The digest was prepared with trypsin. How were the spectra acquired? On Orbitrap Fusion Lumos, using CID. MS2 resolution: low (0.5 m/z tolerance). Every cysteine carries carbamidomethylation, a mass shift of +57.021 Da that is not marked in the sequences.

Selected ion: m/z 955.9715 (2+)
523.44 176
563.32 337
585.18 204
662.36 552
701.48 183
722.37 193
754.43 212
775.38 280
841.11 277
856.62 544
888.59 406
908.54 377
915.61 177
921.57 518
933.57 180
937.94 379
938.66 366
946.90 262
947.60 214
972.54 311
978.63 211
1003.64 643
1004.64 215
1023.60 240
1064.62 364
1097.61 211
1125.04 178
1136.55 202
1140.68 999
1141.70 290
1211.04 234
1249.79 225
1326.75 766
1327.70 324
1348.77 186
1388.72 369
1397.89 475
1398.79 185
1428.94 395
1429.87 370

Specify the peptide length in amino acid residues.
16 residues.

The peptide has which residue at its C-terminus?
Arginine [R].

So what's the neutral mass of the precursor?
1909.928 Da, found by subtracting 1.00728 from the m/z and multiplying the difference by 2.

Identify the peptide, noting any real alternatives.
  AQWQAWHDLIVAEMGR - firm, 99%

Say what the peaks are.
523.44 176 n/a
563.32 337 y5
585.18 204 n/a
662.36 552 y6
701.48 183 n/a
722.37 193 n/a
754.43 212 b6-NH3
775.38 280 y7
841.11 277 n/a
856.62 544 y14++
888.59 406 y8
908.54 377 b7
915.61 177 n/a
921.57 518 n/a
933.57 180 n/a
937.94 379 n/a
938.66 366 n/a
946.90 262 prec-H2O++
947.60 214 n/a
972.54 311 n/a
978.63 211 n/a
1003.64 643 y9
1004.64 215 y9 M+1
1023.60 240 b8
1064.62 364 n/a
1097.61 211 n/a
1125.04 178 n/a
1136.55 202 b9
1140.68 999 y10
1141.70 290 y10 M+1
1211.04 234 n/a
1249.79 225 b10
1326.75 766 y11
1327.70 324 y11 M+1
1348.77 186 b11
1388.72 369 n/a
1397.89 475 y12
1398.79 185 y12 M+1
1428.94 395 n/a
1429.87 370 n/a

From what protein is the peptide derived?
cysteine desulfurase (H641_01823, U1F270), residues 281 to 296; the same sequence is also encoded elsewhere (other genes: 1).

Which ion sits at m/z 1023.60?
mz=1023.60; ion=b8; description=the first 8 residues (AQWQAWHD), charge 1+

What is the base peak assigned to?
That's y10 at m/z 1140.68, in other words the last 10 residues (HDLIVAEMGR), charge 1+.

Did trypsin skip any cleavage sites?
None present.